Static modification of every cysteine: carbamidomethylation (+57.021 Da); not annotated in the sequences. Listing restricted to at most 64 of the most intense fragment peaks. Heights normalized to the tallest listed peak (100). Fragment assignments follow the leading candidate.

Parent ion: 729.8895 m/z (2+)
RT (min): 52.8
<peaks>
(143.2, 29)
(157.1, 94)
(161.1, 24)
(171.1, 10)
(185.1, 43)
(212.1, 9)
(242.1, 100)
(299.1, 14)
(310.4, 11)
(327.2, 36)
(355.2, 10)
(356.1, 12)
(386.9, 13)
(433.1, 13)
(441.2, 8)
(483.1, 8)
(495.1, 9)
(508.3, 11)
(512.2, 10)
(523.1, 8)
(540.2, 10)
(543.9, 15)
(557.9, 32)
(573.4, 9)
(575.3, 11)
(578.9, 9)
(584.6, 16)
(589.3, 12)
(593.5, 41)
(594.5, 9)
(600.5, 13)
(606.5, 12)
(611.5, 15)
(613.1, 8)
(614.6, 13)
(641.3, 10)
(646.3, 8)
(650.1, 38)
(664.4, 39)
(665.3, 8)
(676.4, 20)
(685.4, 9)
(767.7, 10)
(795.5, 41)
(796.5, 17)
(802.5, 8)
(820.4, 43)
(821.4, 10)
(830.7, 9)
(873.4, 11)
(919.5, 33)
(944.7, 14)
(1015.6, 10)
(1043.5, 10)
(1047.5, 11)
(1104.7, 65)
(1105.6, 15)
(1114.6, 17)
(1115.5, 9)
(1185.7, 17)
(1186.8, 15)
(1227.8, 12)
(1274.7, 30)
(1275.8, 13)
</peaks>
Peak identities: 161.1 = y_2 +AA; 664.4 = y_7; 820.4 = y_8 +R; 919.5 = y_9 +V; 1047.5 = y_10 +Q; 1104.7 = y_11 +G; 1274.7 = y_13 +GL; 185.1 = b_2 +AI; 242.1 = b_3 +G; 355.2 = b_4 +L; 540.2 = b_6 +GQ; 795.5 = b_8 +VR; 1227.8 = b_12; 650.1 = b_13^2 +A; 143.2 = y_2-H2O; 646.3 = y_7-H2O; 802.5 = y_8-H2O; 523.1 = b_6-NH3; 157.1 = a_2; 327.2 = a_4; 512.2 = a_6; 685.4 = b_14^2 or y_14-H2O^2; 665.3 = y_7 13C; 796.5 = b_8 13C; 821.4 = y_8 13C; 1105.6 = y_11 13C; 1275.8 = y_13 13C
Peptide candidates:
- AIGLGQVRPGYDAAA, probability 0.99
Mods: none
Molecular formula: C64H103N19O20
Calculated monoisotopic mass: 1457.7627 Da
Explained intensity: 61%
Bonds covered: 9 of 14
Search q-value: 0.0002
Neutral mass: 1457.764 Da
Residues the ladder does not order: A1-I2, P9-D12

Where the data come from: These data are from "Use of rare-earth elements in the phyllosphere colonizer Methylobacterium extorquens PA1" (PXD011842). The specimen is from Methylorubrum extorquens PA1. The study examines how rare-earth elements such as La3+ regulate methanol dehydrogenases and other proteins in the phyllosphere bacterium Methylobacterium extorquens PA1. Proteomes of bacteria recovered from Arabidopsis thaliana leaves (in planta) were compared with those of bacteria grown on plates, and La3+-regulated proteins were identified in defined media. Sample conditions: strain: PA1; material: bacterial cells. Cleavage enzyme: trypsin. Note that the data were acquired on Orbitrap Fusion with HCD fragmentation. MS2 resolution: low (0.5 m/z tolerance).